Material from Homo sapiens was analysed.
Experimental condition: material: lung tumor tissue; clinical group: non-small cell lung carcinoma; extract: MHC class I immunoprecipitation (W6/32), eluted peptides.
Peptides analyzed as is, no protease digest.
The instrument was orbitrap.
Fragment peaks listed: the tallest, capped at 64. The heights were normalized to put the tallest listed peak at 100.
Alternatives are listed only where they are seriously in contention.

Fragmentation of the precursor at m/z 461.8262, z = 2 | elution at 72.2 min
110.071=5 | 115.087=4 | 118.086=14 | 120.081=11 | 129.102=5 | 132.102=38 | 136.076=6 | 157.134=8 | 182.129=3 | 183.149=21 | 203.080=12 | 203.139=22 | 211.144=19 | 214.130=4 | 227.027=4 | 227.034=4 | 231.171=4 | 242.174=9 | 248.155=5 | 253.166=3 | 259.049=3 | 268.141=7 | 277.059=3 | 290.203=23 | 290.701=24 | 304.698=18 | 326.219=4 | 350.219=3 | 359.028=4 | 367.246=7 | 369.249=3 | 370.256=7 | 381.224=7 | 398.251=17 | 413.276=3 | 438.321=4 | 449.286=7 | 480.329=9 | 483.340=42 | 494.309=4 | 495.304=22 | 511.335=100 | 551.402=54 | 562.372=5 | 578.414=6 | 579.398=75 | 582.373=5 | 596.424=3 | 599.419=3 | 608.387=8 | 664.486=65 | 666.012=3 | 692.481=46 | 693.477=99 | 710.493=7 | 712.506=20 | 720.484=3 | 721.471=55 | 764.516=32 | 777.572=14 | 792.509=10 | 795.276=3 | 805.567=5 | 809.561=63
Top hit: LPLRVLIV
Confidence in the match: about even
Runners-up: LPIRVLLV [about even]; PLRVIILV [less likely]
Neutral mass: 921.638 Da
Interpreted peaks for the first candidate:
- 579.398: b5
- 664.486: a6
- 809.561: y7
- 551.402: a5
- 692.481: b6
- 290.203: b5++
- 183.149: a2
- 712.506: y6
- 211.144: b2
- 777.572: a7
- 118.086: y1
- 480.329: b4
- 367.246: int PLR
- 562.372: b5-NH3
- 805.567: b7
- 231.171: y2
- 599.419: y5
Likely interfering peptide: GRALIPLAL (2+), giving y1 132.102, y2 203.139, b2 214.130, b4 398.251, y4 413.276, b5 511.335, b6 608.387, b7 721.471, b8 792.509